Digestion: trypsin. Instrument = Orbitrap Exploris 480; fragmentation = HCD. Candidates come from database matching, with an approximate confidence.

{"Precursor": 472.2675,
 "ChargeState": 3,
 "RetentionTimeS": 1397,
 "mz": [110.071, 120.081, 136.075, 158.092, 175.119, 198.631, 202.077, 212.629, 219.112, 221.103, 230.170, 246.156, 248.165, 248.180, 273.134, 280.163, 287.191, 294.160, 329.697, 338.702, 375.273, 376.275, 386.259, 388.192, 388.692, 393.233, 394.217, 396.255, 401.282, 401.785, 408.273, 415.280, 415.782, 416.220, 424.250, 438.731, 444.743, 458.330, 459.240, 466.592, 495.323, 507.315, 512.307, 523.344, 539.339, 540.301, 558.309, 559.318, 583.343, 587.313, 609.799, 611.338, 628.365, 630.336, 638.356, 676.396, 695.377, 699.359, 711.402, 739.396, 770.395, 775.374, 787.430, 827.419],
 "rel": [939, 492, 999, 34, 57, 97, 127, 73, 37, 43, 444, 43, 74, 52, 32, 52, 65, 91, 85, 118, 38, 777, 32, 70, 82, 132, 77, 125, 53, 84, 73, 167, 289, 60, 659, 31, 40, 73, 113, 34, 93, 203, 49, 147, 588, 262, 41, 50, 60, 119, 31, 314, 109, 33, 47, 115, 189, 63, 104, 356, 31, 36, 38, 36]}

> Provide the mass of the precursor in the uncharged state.
The m/z less the proton mass (1.00728), all multiplied by 3, is 1413.781 Da.

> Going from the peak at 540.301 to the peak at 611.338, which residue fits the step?
The two peaks differ by 71.037; this matches alanine (A), residue mass 71.037.

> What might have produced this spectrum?
[TMT6plex]-YFAQHYK[TMT6plex], 0.98

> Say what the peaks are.
110.071 imm(H); 120.081 imm(F); 136.075 imm(Y); 219.112 FA internal; 230.170 intact tag; 338.702 y3++; 376.275 y1; 393.233 b1; 394.217 y4-NH3++; 438.731 b5++; 466.592 p-NH3+++; 512.307 a2; 539.339 y2; 540.301 b2; 583.343 a3; 611.338 b3; 676.396 y3; 711.402 a4; 739.396 b4; 787.430 y4-NH3

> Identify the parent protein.
Transporter (EU348_12580, A0A411DNV3, Chryseobacterium indologenes), residues 68 to 74; the same sequence is also encoded elsewhere (other genes: 1).